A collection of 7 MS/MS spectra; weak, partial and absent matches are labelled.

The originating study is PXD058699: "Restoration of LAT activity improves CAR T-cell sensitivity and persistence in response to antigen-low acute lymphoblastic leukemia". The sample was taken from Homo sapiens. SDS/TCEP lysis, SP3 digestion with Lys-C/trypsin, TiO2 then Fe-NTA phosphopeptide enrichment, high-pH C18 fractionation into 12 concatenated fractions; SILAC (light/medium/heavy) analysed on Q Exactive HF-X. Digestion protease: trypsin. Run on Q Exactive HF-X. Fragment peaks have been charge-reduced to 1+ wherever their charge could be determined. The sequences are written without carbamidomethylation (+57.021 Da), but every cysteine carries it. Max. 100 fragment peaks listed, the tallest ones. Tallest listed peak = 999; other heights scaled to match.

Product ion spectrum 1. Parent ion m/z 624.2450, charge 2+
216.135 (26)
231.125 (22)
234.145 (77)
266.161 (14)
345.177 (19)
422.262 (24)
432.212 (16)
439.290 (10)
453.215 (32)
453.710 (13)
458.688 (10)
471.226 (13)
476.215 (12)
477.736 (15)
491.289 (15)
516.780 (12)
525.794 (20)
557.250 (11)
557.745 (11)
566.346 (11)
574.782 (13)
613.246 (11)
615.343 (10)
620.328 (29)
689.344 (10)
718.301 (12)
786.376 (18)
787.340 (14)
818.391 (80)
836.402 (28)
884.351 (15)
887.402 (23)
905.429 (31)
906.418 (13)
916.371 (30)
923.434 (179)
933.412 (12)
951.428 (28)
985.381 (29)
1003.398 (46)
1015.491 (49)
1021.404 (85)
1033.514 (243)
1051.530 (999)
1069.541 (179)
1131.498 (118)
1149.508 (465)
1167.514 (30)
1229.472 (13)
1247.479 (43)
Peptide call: KHRS(+79.97)ES(+79.97)ESK
P(correct): 0.85
Other contenders: n/a
Neutral mass: 1246.475 Da
Residues whose order the peaks leave open: K1-H2, S4-E5, S6-E7, S8-K9
Assigned peaks: 216.135: y2-H2O, 234.145: y2, 266.161: b2, 345.177: y3-H2O, 422.262: b3, 432.212: y4-H3PO4, 458.688: b7-H3PO4++, 491.289: b4-H3PO4, 620.328: b5-H3PO4, 718.301: b5, 787.340: b6-H3PO4, 884.351: y7-H3PO4, 916.371: b7-H3PO4, 1003.398: b8-H3PO4, 1021.404: y8-H3PO4, 1247.479: precursor

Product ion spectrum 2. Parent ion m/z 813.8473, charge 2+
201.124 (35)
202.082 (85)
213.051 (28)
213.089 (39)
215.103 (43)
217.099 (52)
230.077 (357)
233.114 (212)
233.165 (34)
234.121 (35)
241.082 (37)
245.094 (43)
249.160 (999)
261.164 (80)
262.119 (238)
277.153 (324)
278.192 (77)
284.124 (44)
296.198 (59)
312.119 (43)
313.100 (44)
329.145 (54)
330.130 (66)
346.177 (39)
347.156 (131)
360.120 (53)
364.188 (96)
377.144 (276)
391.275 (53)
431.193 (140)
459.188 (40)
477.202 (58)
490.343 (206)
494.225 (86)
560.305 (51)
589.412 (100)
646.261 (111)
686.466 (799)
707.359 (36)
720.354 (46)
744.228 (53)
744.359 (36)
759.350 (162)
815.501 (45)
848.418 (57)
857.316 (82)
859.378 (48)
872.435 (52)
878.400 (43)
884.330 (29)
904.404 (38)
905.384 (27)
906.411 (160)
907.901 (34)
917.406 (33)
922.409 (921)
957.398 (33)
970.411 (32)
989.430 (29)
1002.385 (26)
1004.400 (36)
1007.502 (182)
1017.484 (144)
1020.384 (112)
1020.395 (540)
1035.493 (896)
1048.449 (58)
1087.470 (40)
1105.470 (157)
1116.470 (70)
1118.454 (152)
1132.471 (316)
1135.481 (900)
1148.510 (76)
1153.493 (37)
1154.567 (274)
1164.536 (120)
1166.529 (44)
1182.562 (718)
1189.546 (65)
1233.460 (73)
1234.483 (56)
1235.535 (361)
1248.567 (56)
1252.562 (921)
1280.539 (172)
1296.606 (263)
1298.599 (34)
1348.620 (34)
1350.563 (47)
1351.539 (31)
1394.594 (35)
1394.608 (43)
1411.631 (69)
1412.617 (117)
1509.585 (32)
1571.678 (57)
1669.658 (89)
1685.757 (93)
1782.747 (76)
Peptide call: YLSMS(+79.97)RSDIFNDV
P(correct): 0.75
Other contenders: YLSMSRS(+79.97)DIFNDV, 0.20
Neutral mass: 1625.680 Da
Assigned peaks under the best match: 201.124: internal-LS, 202.082: internal-ND-CO, 215.103: y2-H2O, 230.077: internal-ND, 233.114: y2, 249.160: a2, 262.119: internal-FN, 277.153: b2, 329.145: y3-H2O, 330.130: y3-NH3, 346.177: b3-H2O, 347.156: y3, 364.188: b3, 377.144: internal-FND, 477.202: y4-NH3, 494.225: y4, 720.354: b6-H3PO4, 922.409: b8-H3PO4, 1002.385: b8-H2O, 1020.384: b8, 1035.493: b9-H3PO4, 1132.471: y9, 1182.562: b10-H3PO4, 1252.562: y11-H3PO4, 1280.539: b10, 1296.606: b11-H3PO4, 1394.594: b11, 1411.631: b12-H3PO4

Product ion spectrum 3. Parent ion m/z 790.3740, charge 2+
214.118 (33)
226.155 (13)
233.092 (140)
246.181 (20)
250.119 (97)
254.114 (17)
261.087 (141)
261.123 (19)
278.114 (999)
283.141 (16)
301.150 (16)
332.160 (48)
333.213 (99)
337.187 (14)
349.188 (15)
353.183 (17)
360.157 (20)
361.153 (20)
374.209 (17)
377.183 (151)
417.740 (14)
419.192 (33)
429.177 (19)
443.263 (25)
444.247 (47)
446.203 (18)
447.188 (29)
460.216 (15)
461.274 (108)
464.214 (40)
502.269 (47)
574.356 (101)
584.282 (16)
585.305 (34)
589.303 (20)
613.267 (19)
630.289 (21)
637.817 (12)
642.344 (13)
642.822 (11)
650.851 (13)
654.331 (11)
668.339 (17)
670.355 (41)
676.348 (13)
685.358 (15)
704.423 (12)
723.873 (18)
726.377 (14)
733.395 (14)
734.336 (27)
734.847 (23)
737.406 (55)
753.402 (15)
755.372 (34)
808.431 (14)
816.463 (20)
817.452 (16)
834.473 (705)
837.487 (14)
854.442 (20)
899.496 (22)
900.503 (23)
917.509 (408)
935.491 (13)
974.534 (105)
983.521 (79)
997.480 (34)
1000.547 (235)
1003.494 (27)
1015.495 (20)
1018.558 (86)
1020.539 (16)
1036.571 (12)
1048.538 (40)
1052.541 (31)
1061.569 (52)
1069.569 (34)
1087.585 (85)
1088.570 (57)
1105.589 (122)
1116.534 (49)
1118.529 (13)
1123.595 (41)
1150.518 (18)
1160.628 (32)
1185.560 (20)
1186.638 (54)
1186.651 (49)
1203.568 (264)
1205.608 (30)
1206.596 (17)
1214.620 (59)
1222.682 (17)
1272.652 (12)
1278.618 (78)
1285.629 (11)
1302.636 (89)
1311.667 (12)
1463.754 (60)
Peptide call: YNVSTT(+79.97)PYLQSVK
P(correct): 0.99
Other contenders: n/a
Neutral mass: 1578.733 Da
Residues whose order the peaks leave open: Y1-N2, P7-Y8, V12-K13
Assigned peaks: 214.118: internal-NV, 246.181: y2, 250.119: a2, 261.087: b2-NH3, 261.123: internal-PY, 278.114: b2, 283.141: internal-NVS-H2O, 301.150: internal-NVS, 333.213: y3, 349.188: a3, 360.157: b3-NH3, 374.209: internal-PYL, 377.183: b3, 417.740: y7++, 443.263: y4-H2O, 444.247: y4-NH3, 446.203: b4-H2O, 447.188: b4-NH3, 461.274: y4, 464.214: b4, 502.269: internal-PYLQ, 574.356: y5, 642.822: y11-H2O++, 816.463: y7-H2O, 817.452: y7-NH3, 834.473: y7, 917.509: y8-H3PO4, 997.480: y8-H2O, 1015.495: y8, 1018.558: y9-H3PO4, 1105.589: y10-H3PO4, 1116.534: y9, 1185.560: y10-H2O, 1203.568: y10, 1302.636: y11

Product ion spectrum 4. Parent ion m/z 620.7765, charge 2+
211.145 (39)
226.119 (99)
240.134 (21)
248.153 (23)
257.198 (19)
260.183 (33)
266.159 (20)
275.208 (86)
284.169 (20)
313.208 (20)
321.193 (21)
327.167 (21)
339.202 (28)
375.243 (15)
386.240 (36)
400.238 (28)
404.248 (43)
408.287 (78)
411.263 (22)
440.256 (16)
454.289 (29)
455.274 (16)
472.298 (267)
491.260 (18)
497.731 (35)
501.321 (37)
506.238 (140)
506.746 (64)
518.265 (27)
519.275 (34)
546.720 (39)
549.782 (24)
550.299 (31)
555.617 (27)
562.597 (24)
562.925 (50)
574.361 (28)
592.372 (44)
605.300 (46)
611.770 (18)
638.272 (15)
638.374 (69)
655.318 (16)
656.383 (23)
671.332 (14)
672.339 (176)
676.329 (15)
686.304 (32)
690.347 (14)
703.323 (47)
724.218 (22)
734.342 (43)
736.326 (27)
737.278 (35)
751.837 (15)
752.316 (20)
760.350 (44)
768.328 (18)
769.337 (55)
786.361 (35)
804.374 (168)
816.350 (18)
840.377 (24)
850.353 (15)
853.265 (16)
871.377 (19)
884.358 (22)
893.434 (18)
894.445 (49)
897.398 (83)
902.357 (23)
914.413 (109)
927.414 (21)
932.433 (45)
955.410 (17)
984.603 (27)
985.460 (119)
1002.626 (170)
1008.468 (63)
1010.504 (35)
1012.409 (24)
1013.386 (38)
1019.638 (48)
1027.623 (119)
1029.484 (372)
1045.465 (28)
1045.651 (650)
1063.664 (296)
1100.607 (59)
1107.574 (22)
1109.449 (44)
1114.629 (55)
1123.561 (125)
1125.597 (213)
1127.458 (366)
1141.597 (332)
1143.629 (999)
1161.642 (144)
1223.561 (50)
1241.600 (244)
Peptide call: LPQTS(+79.97)DDEKK
P(correct): 0.95
Other contenders: LPQT(+79.97)SDDEKK, 0.05
Neutral mass: 1239.538 Da
Residues whose order the peaks leave open: S5-D6
Assigned peaks under the best match: 211.145: b2, 257.198: y2-H2O, 275.208: y2, 321.193: b3-H2O, 339.202: b3, 386.240: y3-H2O, 404.248: y3, 440.256: b4, 519.275: y4, 611.770: precursor-H2O++, 703.323: y6-H3PO4, 804.374: y7-H3PO4, 902.357: y7, 932.433: y8-H3PO4, 1012.409: y8-H2O, 1013.386: y8-NH3, 1029.484: y9-H3PO4, 1109.449: y9-H2O, 1127.458: y9

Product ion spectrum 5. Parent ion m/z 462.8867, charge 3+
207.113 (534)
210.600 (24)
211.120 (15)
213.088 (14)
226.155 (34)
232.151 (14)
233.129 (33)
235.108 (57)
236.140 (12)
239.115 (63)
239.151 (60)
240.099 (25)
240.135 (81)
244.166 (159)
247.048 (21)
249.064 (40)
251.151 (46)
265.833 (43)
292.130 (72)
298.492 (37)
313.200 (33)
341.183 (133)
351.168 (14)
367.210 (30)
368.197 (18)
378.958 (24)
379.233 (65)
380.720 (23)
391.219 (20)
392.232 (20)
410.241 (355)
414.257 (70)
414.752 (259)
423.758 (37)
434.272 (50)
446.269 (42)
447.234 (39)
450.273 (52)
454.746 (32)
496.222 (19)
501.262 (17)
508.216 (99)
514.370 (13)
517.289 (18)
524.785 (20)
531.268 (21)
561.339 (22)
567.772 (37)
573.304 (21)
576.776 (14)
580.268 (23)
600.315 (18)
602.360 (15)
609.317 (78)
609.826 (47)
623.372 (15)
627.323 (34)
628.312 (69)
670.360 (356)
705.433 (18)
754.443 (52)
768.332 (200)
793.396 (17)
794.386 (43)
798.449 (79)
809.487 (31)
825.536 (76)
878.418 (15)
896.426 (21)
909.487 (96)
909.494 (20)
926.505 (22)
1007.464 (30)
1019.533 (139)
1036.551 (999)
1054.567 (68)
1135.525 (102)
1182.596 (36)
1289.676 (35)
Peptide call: AYQQKPYPS(+79.97)PK
P(correct): 0.99
Other contenders: n/a
Neutral mass: 1385.638 Da
Residues whose order the peaks leave open: A1-Y2, P6-Y7, P8-S9, P10-K11
Assigned peaks: 207.113: a2, 226.155: y2-H2O, 235.108: b2, 244.166: y2, 410.241: y4-H3PO4, 508.216: y4, 567.772: y9-H2O++, 573.304: y5-H3PO4, 576.776: y9++, 609.317: y10-H3PO4++, 670.360: y6-H3PO4, 768.332: y6, 798.449: y7-H3PO4, 878.418: y7-H2O, 896.426: y7, 926.505: y8-H3PO4, 1007.464: y8-NH3, 1054.567: y9-H3PO4, 1135.525: y9-NH3

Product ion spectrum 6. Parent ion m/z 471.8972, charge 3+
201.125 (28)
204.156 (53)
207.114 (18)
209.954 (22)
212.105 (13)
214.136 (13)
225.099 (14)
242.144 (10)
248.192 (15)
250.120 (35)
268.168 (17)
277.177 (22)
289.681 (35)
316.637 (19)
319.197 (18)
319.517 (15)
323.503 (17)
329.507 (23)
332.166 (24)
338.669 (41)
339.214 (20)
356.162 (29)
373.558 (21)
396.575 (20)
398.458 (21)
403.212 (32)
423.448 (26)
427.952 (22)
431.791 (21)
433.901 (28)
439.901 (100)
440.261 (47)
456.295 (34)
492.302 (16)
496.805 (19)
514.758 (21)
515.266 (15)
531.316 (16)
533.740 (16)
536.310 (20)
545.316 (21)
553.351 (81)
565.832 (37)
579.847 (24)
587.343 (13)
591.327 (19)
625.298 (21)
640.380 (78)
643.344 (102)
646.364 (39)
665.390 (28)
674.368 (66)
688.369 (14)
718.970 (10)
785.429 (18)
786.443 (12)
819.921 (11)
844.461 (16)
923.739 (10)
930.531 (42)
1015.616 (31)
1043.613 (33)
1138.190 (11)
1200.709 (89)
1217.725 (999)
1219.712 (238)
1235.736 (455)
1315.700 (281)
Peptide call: RS(+79.97)LT(+79.97)RSPPAIR
P(correct): 0.90
Other contenders: n/a
Neutral mass: 1412.670 Da
Residues whose order the peaks leave open: R1-R5, P8-R11
Assigned peaks: 277.177: y5++, 338.669: b5-H3PO4++, 339.214: b3-H3PO4, 440.261: y8-H3PO4++, 456.295: y4, 496.805: y9-H3PO4++, 514.758: b9-H3PO4++, 536.310: y5-NH3, 553.351: y5, 640.380: y6

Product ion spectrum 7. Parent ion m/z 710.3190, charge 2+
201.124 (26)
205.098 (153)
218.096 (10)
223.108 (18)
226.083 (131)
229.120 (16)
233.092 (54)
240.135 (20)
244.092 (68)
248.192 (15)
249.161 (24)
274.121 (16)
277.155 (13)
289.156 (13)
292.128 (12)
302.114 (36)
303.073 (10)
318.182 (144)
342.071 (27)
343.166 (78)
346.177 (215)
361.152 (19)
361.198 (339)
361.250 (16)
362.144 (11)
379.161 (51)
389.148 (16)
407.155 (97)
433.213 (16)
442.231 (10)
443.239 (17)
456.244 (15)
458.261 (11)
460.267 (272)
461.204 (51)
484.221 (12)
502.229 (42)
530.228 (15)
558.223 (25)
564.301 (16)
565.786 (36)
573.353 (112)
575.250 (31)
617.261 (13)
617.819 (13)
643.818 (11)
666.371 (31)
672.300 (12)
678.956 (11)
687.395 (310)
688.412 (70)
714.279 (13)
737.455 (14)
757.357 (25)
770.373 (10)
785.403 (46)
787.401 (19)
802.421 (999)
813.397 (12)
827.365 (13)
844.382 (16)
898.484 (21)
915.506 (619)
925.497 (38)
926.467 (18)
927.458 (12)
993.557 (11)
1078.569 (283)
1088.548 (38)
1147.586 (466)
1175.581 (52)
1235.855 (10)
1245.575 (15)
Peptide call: SSS(+79.97)YLDNLVWR
P(correct): 0.85
Other contenders: SS(+79.97)SYLDNLVWR, 0.10
Neutral mass: 1418.623 Da
Residues whose order the peaks leave open: W10-R11
Assigned peaks under the best match: 201.124: internal-LD-CO, 229.120: internal-LD, 244.092: b3-H3PO4, 249.161: internal-YL-CO, 277.155: internal-YL, 342.071: b3, 361.198: y2, 407.155: b4-H3PO4, 442.231: internal-DNLV, 443.239: y3-NH3, 456.244: internal-LDNL, 458.261: y7++, 460.267: y3, 573.353: y4, 617.819: y10-H3PO4++, 687.395: y5, 785.403: y6-NH3, 802.421: y6, 898.484: y7-NH3, 915.506: y7, 1078.569: y8, 1147.586: y9-H3PO4, 1245.575: y9